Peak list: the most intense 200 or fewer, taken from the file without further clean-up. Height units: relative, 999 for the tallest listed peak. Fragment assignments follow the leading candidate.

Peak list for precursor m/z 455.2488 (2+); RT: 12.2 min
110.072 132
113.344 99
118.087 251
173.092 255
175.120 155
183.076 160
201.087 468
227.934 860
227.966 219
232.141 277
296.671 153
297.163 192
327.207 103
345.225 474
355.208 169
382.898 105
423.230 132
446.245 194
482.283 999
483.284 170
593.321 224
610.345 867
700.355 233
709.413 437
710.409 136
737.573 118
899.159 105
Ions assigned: y1 +R 175.120; y2 +G 232.141; y3 +I 345.225; y4 +H 482.283; y5 +Q 610.345; y6 +V 709.413; y6++ 355.208; b2 +EA 201.087; y5-NH3 593.321; y5-NH3++ 297.163; b2-H2O 183.076; a2 173.092; precursor-H2O++ 446.245; imm(H) 110.072; y4 13C 483.284
Likeliest peptide: EAVQHIGR
Estimated probability: 0.99
Lower-ranked matches: none
Chemical formula: C38H64N14O12; Share of listed intensity explained: 67%; Backbone bonds with an ion: 6 of 7

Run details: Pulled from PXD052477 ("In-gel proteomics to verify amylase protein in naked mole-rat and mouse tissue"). Species listed for the study: Mus musculus and Heterocephalus glaber. Sample details: extract: in-gel tryptic digest. Digested with trypsin. Instrument: Orbitrap Exploris 480, HCD.